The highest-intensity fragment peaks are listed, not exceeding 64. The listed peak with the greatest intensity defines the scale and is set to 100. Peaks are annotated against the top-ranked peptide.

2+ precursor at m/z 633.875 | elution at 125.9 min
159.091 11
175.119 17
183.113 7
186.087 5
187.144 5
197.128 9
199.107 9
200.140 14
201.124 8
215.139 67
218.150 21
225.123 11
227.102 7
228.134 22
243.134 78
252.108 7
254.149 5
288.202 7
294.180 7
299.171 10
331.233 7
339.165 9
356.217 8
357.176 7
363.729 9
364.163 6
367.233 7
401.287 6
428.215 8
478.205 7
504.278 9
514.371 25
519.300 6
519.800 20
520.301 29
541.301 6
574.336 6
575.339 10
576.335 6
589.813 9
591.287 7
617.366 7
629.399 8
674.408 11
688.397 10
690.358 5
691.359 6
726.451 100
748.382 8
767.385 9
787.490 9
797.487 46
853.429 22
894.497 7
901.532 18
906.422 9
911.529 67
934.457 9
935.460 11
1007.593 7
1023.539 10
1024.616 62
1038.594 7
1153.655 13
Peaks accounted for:
726.451	y6
243.134	b2
911.529	y8
215.139	a2
1024.616	y9
797.487	y7
514.371	y4
228.134	internal-LN
175.119	y1
200.140	internal-LN-CO
1153.655	y10
225.123	b2-H2O
299.171	internal-LNA
339.165	internal-ELN-H2O
363.729	y6++
356.217	b3
428.215	internal-ELNA
629.399	y5
894.497	y8-NH3
1007.593	y9-NH3
357.176	internal-ELN
288.202	y2
541.301	b5
401.287	y3
186.087	internal-NA
Leading candidate: IELNAPDIIIR
Match confidence: 0.99
Modifications: none
Calculated mass: 1265.7343 Da
Bonds covered: 10 of 10
Protein's organism: Aquifex aeolicus
Peptide ends: one end was not made by the enzyme
Order not fixed by the main ion series: none

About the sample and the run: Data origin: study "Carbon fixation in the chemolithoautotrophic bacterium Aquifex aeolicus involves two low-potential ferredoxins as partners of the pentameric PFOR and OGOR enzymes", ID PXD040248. The analysed material came from Aquifex aeolicus. Sample conditions: strain: VF5; material: cells; medium: SME mineral medium with thiosulfate under H2/CO2; time: late exponential phase; extract: total protein extract (5% SDS), S-Trap digestion. The digest was prepared with trypsin. MS/MS on Q Exactive, fragmentation by HCD.